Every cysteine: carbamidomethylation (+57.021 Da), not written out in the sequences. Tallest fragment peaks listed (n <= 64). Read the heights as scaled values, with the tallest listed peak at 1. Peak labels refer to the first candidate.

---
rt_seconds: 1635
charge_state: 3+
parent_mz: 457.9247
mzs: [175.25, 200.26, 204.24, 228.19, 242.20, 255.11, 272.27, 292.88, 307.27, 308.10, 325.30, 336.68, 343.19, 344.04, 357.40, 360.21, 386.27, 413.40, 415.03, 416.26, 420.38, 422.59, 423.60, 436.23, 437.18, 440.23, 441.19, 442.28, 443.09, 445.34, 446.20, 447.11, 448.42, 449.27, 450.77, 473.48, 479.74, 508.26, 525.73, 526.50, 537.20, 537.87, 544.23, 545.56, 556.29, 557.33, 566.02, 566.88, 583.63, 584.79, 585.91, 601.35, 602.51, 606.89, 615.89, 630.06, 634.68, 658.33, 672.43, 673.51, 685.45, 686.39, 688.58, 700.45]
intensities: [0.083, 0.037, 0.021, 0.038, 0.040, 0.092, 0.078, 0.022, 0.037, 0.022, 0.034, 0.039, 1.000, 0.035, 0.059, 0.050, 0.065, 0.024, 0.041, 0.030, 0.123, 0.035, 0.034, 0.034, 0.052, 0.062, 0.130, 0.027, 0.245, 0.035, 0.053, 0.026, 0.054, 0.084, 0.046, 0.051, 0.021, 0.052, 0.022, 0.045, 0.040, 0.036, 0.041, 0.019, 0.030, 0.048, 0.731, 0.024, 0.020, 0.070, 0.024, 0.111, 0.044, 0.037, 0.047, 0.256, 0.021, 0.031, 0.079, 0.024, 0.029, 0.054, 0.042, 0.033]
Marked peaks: no assignments
Best candidate: none found

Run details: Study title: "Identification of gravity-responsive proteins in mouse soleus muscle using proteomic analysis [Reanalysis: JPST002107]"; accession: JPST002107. In terms of species, the sample is from Mus musculus. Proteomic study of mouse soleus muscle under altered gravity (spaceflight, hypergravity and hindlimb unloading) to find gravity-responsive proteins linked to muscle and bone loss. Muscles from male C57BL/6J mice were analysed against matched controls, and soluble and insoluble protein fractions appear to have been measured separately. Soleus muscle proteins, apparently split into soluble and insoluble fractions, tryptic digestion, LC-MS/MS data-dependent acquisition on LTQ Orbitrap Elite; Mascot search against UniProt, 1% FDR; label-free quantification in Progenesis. Proteins were subjected to digestion with trypsin. These are CID spectra acquired on LTQ Orbitrap Elite. Fragment masses are of low resolution, good to about 0.5 m/z.